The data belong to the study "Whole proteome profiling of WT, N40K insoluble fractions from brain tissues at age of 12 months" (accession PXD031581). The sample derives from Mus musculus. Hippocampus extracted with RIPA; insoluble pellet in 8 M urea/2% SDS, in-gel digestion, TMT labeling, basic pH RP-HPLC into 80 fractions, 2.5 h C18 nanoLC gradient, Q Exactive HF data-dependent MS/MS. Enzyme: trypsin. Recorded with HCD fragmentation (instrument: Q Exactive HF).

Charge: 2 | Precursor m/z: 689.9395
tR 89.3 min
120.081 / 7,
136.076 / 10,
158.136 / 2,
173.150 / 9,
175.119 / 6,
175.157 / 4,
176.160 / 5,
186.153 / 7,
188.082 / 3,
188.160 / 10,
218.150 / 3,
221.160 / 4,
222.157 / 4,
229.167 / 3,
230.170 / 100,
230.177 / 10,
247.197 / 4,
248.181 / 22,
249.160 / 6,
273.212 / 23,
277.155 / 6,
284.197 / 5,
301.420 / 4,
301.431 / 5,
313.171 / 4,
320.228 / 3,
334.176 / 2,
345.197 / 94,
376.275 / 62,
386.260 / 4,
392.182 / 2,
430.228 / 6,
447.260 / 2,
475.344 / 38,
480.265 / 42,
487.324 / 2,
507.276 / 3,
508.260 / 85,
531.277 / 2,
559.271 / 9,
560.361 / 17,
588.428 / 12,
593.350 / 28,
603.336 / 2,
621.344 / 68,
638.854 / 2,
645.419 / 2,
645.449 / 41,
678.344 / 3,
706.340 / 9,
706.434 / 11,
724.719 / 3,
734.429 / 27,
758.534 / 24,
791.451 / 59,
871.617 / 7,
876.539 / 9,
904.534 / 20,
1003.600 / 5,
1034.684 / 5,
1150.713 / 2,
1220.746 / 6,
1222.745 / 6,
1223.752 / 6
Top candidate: [TMT6plex]-DYLLGIVK[TMT6plex]
Conf.: almost certain
Molecular formula: C60[13C]8H113N11[15N]2O16
Bond coverage: 7 of 7
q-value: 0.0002
From protein: C2 domain-containing protein 3 (C2cd3, Q52KB6)
Location: 1299-1306
Organism: Mus musculus
Neutral mass: 1377.864 Da
Explained peaks:
- y1, 376.28
- y2, 475.34
- y3, 588.43
- y4, 645.45
- y5, 758.53
- y6, 871.62
- y7, 1034.68
- b1, 345.20
- b2, 508.26
- b3, 621.34
- b4, 734.43
- b5, 791.45
- b6, 904.53
- b7, 1003.60
- b3-H2O, 603.34
- a2, 480.27
- a3, 593.35
- a4, 706.43
- a6, 876.54
- internal YL-CO, 249.16
- internal YL, 277.16
- internal LLG, 284.20
- internal YLLG, 447.26
- Y immonium, 136.08
- cleaved tag, 230.17